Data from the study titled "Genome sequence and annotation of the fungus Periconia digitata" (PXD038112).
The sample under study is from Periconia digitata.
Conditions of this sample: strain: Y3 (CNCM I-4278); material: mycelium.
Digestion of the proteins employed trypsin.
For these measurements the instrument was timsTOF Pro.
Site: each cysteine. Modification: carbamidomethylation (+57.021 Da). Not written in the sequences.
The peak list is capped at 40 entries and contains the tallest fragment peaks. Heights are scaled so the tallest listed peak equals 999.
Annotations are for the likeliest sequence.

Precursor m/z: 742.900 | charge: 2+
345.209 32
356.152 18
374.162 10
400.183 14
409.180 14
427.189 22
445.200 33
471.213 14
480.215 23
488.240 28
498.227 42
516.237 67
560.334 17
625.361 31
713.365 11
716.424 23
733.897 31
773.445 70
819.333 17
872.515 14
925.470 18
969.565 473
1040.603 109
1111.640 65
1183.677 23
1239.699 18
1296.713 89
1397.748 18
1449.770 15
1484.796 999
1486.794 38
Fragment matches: prec (1484.796), y10 (969.565), y11 (1040.603), y15 (1296.713), y8 (773.445), b7 (516.237), y12 (1111.640), b7-H2O (498.227), b6 (445.200), y3 (345.209), prec-H2O^2 (733.897), a7 (488.240), y7 (716.424), b6-H2O (427.189), b5-H2O (356.152), b12 (925.470), y16 (1397.748), y14 (1239.699), y5 (560.334), y9 (872.515), b5 (374.162)
Call: STGGAAAPVGGVSKPTK
P(correct): 0.99
Mods: none
Share of listed intensity explained: 92%
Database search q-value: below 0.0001
From protein: RRM domain-containing protein (PDIGIT_LOCUS7315, A0A9W4UH81)
Taxon: Periconia digitata
Neutral mass: 1483.785 Da
Order not fixed by the main ion series: G4-A5, G11-V12, S13-K14, P15-K17